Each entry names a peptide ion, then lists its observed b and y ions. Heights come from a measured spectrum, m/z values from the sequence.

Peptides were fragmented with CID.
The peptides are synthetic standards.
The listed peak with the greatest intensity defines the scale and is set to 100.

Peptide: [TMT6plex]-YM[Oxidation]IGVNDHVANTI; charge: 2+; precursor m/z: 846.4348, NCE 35
(393.23 5) b1
(517.30 3) y5
(540.27 7) b2
(588.29 100) b8 2+
(637.82 82) b9 2+
(653.35 8) b3
(654.36 13) y6
(673.34 77) b10 2+
(710.37 7) b4
(730.36 75) b11 2+
(769.38 3) y7
(780.89 62) b12 2+
(809.44 20) b5
(883.43 7) y8
(923.49 13) b6
(1038.51 57) b7
(1039.52 25) y10
(1152.60 3) y11
(1175.57 23) b8
(1274.64 13) b9
(1299.64 2) y12
(1345.68 3) b10

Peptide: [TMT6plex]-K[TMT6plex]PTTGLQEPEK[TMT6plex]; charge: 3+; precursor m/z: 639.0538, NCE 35
(294.22 5) b1 2+
(301.69 11) y3 2+
(376.28 24) y1
(393.27 3) b3 2+
(430.24 3) y5 2+
(443.79 8) b4 2+
(472.30 20) b5 2+
(486.78 2) y6 2+
(505.32 11) y2
(515.29 17) y7 2+
(528.84 25) b6 2+
(565.82 2) y8 2+
(587.43 19) b1
(592.87 86) b7 2+
(602.37 100) y3
(616.34 14) y9 2+
(657.40 71) b8 2+
(664.87 4) y10 2+
(684.48 1) b2
(705.92 6) b9 2+
(731.41 19) y4
(770.44 9) b10 2+
(785.53 2) b3
(859.47 9) y5
(886.58 3) b4
(943.60 3) b5
(972.56 1) y6
(1029.58 5) y7
(1056.68 8) b6
(1130.63 1) y8
(1184.74 3) b7
(1313.78 5) b8
(1328.73 4) y10

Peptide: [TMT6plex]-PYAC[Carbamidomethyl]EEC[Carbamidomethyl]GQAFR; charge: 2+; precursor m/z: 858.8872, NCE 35
(322.19 5) y2
(327.22 1) b1
(393.22 7) y3
(490.29 59) b2
(498.71 1) y8 2+
(521.28 4) y4
(561.32 57) b3
(578.30 19) y5
(721.35 50) b4
(738.34 87) y6
(867.38 39) y7
(979.44 100) b6
(996.42 31) y8
(1139.47 33) b7
(1156.45 65) y9
(1196.49 14) b8
(1227.49 64) y10
(1324.55 33) b9
(1390.55 22) y11
(1395.59 30) b10
(1542.66 30) b11

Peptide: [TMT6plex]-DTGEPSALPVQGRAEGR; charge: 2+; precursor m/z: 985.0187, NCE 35
(345.20 2) b1
(446.24 1) b2
(503.27 2) b3
(632.31 15) b4
(669.37 15) y13 2+
(762.40 1) y15 2+
(812.92 100) y16 2+
(816.39 1) b6
(869.45 4) b15 2+
(887.43 3) b7
(897.96 4) b16 2+
(969.52 3) y9
(1000.51 5) b8
(1082.61 1) y10
(1337.73 14) y13
(1624.84 2) y16
(1737.90 6) b15
(1794.92 2) b16

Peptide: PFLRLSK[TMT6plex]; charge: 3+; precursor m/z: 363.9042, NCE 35
(245.13 10) b2
(257.66 3) b4 2+
(314.20 2) b5 2+
(357.72 6) b6 2+
(376.28 3) y1
(423.29 94) y5 2+
(463.31 3) y2
(496.83 100) y6 2+
(576.39 2) y3

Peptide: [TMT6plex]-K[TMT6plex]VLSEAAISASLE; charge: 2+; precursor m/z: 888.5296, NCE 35
(506.25 2) y5
(543.85 25) b6 2+
(579.37 95) b7 2+
(587.43 5) b1
(619.33 2) y6
(635.91 100) b8 2+
(679.43 55) b9 2+
(686.50 5) b2
(714.94 25) b10 2+
(758.46 88) b11 2+
(799.58 8) b3
(815.00 6) b12 2+
(1015.66 8) b5
(1086.69 9) b6
(1157.73 22) b7
(1270.81 31) b8
(1357.85 5) b9
(1428.88 2) b10

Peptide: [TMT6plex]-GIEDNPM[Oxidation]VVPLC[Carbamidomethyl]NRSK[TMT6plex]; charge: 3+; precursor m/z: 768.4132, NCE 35
(552.31 40) y7 2+
(644.35 100) b4
(758.39 40) b5
(830.45 100) y12 2+
(1103.62 80) y7

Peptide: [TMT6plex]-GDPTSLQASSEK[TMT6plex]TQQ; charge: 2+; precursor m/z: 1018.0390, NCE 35
(402.22 100) b2
(518.78 1) y7 2+
(600.32 5) b4
(674.87 3) y10 2+
(687.35 14) b5
(733.44 17) y4
(768.91 4) y12 2+
(800.44 15) b6
(817.43 8) y13 2+
(830.45 23) b12 2+
(862.48 19) y5
(874.95 9) y14 2+
(880.98 21) b13 2+
(928.49 45) b7
(945.00 65) b14 2+
(949.52 22) y6
(999.53 83) b8
(1036.55 19) y7
(1086.56 9) b9
(1107.58 21) y8
(1173.59 10) b10
(1235.64 10) y9
(1302.64 24) b11
(1348.73 10) y10
(1435.76 6) y11
(1536.81 3) y12
(1633.86 90) y13
(1659.90 3) b12

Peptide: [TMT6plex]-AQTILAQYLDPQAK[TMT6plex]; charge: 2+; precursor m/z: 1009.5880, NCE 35
(376.28 6) y1
(429.27 4) b2
(447.31 7) y2
(530.31 7) b3
(575.37 1) y3
(643.40 12) b4
(672.42 100) y4
(756.48 17) b5
(787.45 8) y5
(827.52 15) b6
(900.54 5) y6
(955.58 20) b7
(1063.60 8) y7
(1118.64 10) b8
(1191.66 5) y8
(1231.72 9) b9
(1262.69 10) y9
(1346.75 65) b10
(1375.78 8) y10
(1488.86 2) y11
(1571.86 1) b12
(1589.91 2) y12
(1642.90 2) b13

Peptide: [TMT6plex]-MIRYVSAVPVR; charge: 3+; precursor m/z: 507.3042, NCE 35
(175.12 22) y1
(235.66 1) y4 2+
(274.19 2) y2
(314.69 2) y6 2+
(315.70 23) b3 2+
(361.21 4) b1
(371.24 13) y3
(397.23 4) b4 2+
(445.76 1) y8 2+
(446.77 5) b5 2+
(470.31 9) y4
(474.29 7) b2
(490.28 8) b6 2+
(525.80 27) b7 2+
(541.35 10) y5
(575.34 84) b8 2+
(580.35 5) y10 2+
(623.86 50) b9 2+
(628.38 31) y6
(630.40 3) b3
(673.40 100) b10 2+
(727.45 7) y7
(890.51 9) y8
(892.53 1) b5
(1050.60 3) b7
(1149.67 7) b8

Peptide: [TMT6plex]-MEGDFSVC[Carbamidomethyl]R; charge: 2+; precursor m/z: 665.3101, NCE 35
(335.15 6) y2
(361.21 48) b1
(434.22 7) y3
(490.25 100) b2
(521.25 11) y4
(547.27 28) b3
(662.30 4) b4
(668.32 34) y5
(783.35 6) y6
(809.37 24) b5
(840.37 62) y7
(896.40 51) b6
(969.41 47) y8
(995.47 56) b7
(1155.50 36) b8

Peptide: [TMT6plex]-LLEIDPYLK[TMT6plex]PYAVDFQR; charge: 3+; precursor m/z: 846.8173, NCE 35
(343.25 2) b1
(450.25 8) y3
(456.34 2) b2
(585.38 4) b3
(676.88 2) y9 2+
(698.46 2) b4
(733.42 3) y10 2+
(772.48 13) b9 2+
(813.49 48) b5
(814.95 14) y11 2+
(863.48 100) y12 2+
(977.54 2) y14 2+
(995.49 9) y8
(1045.10 14) b14 2+
(1098.60 3) y16 2+
(1182.67 2) b16 2+

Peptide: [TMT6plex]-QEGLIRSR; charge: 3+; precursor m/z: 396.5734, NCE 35
(131.58 3) y2 2+
(175.12 10) y1
(262.15 9) y2
(266.17 3) y4 2+
(322.71 3) y5 2+
(351.22 100) y6 2+
(358.23 17) b1
(415.75 5) y7 2+
(418.25 3) y3
(463.78 12) b6 2+
(487.27 35) b2
(507.30 15) b7 2+
(531.34 4) y4
(544.29 28) b3
(657.38 16) b4
(770.46 2) b5